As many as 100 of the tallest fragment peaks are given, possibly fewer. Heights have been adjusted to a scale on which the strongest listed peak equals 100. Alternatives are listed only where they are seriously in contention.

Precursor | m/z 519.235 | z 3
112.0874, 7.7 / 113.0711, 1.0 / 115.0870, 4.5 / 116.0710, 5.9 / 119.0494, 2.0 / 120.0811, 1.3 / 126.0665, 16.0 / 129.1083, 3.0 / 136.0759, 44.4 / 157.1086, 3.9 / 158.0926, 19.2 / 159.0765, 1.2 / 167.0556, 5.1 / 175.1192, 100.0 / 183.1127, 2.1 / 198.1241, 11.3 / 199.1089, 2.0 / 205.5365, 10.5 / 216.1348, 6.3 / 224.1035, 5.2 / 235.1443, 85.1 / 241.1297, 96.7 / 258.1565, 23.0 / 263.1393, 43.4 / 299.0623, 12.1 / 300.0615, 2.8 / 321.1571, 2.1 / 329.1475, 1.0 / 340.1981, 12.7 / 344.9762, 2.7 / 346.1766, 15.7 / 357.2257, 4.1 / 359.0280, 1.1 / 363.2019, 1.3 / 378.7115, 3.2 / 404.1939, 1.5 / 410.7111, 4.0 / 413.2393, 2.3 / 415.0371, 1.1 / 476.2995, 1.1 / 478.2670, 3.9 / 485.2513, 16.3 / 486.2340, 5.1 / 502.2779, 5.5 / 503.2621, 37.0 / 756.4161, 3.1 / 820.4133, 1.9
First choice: YGEDGVDPM(ox)KSWR
Confidence in the match: low
Runners-up: nothing close
Peak assignments: 112.0874 -> imm(R-17), 136.0759 -> imm(Y), 157.1086 -> y1-18, 158.0926 -> y1-17, 175.1192 -> y1, 378.7115 -> y6-64^2+, 410.7111 -> y6^2+, 756.4161 -> y6-64, 820.4133 -> y6

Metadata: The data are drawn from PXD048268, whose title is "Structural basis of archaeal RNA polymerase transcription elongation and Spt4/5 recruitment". The sample is from Pyrococcus furiosus. Experimental condition: material: His-tag affinity eluate from cell lysate; genotype: His-tagged rpoD (RNA polymerase subunit D); treatment: pulldown bait: His-tagged RNA polymerase; time: 12 hours growth; medium: half-strength SME with yeast extract, peptone, pyruvate; setting: 95 °C, anaerobic. Proteolytic enzyme: trypsin. Tandem mass spectra were obtained on Q Exactive HF.